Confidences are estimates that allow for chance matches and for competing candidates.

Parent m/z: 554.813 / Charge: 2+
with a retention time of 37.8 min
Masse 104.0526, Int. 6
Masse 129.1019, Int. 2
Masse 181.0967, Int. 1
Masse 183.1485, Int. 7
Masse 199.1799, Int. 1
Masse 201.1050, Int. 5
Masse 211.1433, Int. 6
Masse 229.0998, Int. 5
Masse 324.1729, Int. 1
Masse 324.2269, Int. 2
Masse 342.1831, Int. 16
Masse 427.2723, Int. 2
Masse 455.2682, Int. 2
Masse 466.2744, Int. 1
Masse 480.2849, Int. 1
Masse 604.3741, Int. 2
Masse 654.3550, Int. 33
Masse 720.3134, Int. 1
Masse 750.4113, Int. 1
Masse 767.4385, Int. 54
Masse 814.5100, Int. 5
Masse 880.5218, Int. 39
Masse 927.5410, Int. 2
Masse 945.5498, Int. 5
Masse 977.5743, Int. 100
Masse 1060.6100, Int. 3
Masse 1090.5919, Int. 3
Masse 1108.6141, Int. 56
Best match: MPIITSKRY
Est. probability: 99%
Mods: none | Calculated mass: 1107.6111 Da | Order taken from the database: T5-S6, K7-R8
Marked peaks:
- 466.2744: y3 +KRY
- 654.3550: y5 +TS
- 767.4385: y6 +I
- 880.5218: y7 +I
- 977.5743: y8 +P
- 229.0998: b2 +MP
- 342.1831: b3 +I
- 455.2682: b4 +I
- 927.5410: b8
- 750.4113: y6-NH3
- 480.2849: y8-H2O++
- 324.1729: b3-H2O
- 201.1050: a2
- 427.2723: a4
- 1108.6141: precursor
- 183.1485: PI-CO internal
- 211.1433: PI internal
- 324.2269: PII internal
- 104.0526: Imm-M

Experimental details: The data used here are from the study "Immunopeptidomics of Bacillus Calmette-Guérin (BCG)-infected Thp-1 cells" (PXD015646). Recorded for this sample: organism: Homo sapiens infected with Mycobacterium bovis BCG; strain: THP-1; material: macrophage-like cells (PMA-differentiated); treatment: infection with BCG-GFP; extract: HLA class I-bound peptides (W6/32 immunoprecipitation); fraction: pooled odd HPLC fractions. Enzyme field: none; sample not digested. The peptides were measured on Orbitrap Fusion Lumos.